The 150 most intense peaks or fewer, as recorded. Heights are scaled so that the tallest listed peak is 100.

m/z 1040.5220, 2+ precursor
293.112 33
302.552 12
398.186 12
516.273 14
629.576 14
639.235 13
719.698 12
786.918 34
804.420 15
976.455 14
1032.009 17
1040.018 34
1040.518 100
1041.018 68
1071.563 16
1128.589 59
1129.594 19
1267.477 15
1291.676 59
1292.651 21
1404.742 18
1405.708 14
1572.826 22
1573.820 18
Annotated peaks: [(516.273, "y5"), (1071.563, "y9"), (1128.589, "y10"), (1404.742, "y12"), (1572.826, "y14"), (786.918, "y14^2"), (293.112, "b2"), (1032.009, "precursor-NH3^2"), (1040.518, "precursor^2"), (1041.018, "precursor^2+i"), (1129.594, "y10+i"), (1573.820, "y14+i")]
Suggested sequence: YETNPALYGELAK(gg)GQSPK
Assignment confidence: 85%
PTMs: a diglycine remnant of ubiquitin on K13
Chemical formula: C92H142N24O31
Calculated monoisotopic mass: 2079.0273 Da
Error: +1.0 ppm
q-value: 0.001
Observed mass: 2079.029 Da

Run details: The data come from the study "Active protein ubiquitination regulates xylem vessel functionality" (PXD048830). The material is from Arabidopsis thaliana. Experimental condition: material: seedling; treatment: dexamethasone (DEX); dose: 10 uM; time: 6 h; medium: Murashige and Skoog medium; extract: ubiquitin remnant (K-ε-GG) peptide immunoprecipitation. Proteolytic enzyme: trypsin. Acquisition: HCD on Q Exactive Plus.